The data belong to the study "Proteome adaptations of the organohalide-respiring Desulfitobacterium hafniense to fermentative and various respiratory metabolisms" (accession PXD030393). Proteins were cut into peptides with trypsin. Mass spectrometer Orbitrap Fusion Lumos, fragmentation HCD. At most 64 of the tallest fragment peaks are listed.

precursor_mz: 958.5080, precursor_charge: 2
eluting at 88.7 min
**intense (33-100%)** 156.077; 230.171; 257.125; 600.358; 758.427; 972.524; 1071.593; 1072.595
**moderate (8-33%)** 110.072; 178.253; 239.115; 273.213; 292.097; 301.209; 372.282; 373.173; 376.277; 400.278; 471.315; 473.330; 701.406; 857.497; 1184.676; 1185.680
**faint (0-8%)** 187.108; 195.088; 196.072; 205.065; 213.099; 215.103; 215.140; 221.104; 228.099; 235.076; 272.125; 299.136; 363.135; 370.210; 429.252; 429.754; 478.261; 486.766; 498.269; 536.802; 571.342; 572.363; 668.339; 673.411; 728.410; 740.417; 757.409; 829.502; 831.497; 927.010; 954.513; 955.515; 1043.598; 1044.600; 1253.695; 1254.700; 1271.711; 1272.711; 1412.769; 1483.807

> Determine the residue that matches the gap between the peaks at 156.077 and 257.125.
The match is threonine (T): gap 101.048, residue mass 101.048.

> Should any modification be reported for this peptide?
Yes, record a TMT 6/10/11-plex tag on the N-terminus and oxidation on M12.

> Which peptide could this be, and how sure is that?
(+229.16)-AVAETGVDVISM(+15.99)GAITH
Match confidence: 99%
Close rivals: none in contention

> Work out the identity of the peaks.
972.52 = b8; 156.08 = y1; 257.13 = y2; 1072.60 = b9 isotope; 1071.59 = b9; 230.17 = cleaved tag; 758.43 = b6; 600.36 = b4; 301.21 = b1; 400.28 = b2; 110.07 = imm H; 239.12 = y2-H2O; 471.32 = b3; 701.41 = b5; 857.50 = b7; 1184.68 = b10; 273.21 = a1; 372.28 = a2; 292.10 = SM(+15.99)G internal; 373.17 = TGVD internal; 1044.60 = a9 isotope; 1043.60 = a9; 272.13 = GVD internal; 829.50 = a7; 370.21 = y3; 363.14 = SM(+15.99)GA internal; 235.08 = SM(+15.99) internal; 1272.71 = b11 isotope; 572.36 = a4; 205.07 = M(+15.99)G internal; 498.27 = y5; 668.34 = y7-CH4SO; 955.52 = b8-H2O isotope; 673.41 = a5; 1253.70 = b11-H2O; 1271.71 = b11; 215.10 = VD internal; 215.14 = IT internal; 954.51 = b8-H2O; 187.11 = VD-CO internal; 740.42 = b6-H2O